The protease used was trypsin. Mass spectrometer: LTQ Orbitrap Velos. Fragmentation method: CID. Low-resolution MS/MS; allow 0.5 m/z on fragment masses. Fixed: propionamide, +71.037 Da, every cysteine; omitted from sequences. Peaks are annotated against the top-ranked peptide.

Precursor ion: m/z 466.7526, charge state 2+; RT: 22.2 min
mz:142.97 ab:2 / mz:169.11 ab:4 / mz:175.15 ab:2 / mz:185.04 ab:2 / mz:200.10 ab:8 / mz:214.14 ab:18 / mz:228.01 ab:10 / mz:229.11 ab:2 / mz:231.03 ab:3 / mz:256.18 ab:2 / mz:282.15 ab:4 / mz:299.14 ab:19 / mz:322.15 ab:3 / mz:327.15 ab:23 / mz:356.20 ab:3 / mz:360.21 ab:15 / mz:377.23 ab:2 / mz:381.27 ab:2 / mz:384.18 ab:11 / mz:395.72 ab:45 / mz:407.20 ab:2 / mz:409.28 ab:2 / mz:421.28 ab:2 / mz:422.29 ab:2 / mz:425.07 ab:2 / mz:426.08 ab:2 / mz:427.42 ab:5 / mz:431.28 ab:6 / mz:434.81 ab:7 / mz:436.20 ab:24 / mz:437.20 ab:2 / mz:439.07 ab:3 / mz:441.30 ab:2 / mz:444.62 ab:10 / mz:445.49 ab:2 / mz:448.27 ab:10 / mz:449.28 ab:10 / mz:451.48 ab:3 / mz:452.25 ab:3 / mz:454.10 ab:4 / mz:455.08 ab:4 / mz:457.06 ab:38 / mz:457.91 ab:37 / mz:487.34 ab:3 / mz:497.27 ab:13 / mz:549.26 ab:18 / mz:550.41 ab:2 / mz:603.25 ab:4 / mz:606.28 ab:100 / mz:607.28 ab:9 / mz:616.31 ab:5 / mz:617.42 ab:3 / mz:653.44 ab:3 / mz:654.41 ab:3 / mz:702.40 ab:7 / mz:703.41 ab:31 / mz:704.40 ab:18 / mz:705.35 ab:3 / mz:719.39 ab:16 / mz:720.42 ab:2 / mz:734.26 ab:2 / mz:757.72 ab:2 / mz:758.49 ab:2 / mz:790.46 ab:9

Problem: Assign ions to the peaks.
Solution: y1 (175.15), y2 (322.15), y3 (436.20), y4 (549.26), y5 (606.28), y6 (719.39), y6^2+ (360.21), y7 (790.46), y7^2+ (395.72), y8^2+ (431.28), b2 (142.97), b3 (214.14), b4 (327.15), b5 (384.18), b6 (497.27), y6-NH3 (702.40), a5 (356.20), y3 13C (437.20), y4 13C (550.41), y5 13C (607.28), y6 13C (720.42)

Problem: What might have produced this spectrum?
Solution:
1. AAALGLNM(+15.99)R | firm

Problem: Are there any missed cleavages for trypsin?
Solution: None.

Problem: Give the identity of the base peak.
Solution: The peak at m/z 606.28 comes from y5, that is, the last 5 residues (GLNMR), charge 1+.